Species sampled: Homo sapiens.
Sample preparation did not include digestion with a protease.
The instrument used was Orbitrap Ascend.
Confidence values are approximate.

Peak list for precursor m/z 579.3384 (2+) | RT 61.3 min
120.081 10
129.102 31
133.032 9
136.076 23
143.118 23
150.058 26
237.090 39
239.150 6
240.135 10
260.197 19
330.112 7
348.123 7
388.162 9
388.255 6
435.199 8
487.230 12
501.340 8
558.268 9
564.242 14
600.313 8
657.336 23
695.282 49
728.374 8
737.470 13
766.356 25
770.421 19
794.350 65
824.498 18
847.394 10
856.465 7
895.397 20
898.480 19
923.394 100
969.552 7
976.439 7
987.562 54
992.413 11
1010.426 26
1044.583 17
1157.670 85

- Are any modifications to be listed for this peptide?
  None.

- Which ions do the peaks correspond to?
  260.197 y2 +KL | 388.255 y3 +Q | 501.340 y4 +I | 737.470 y6 +HV | 824.498 y7 +S | 987.562 y8 +Y | 558.268 b5 | 657.336 b6 +V | 770.421 b7 +I | 898.480 b8 +Q | 969.552 y8-H2O | 143.118 a2 | 1157.670 precursor | 388.162 internal YSH | 487.230 internal VYSH | 136.076 immonium Y

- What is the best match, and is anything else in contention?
  1. AVYSHVIQKL	99%
Further peaks fit a co-eluting peptide: RYDEMVESM/2 at m/z 580.24, with 150.058 y1 | 237.090 y2 | 435.199 b3 | 564.242 b4 | 695.282 b5 | 794.350 b6 | 923.394 b7 | 1010.426 b8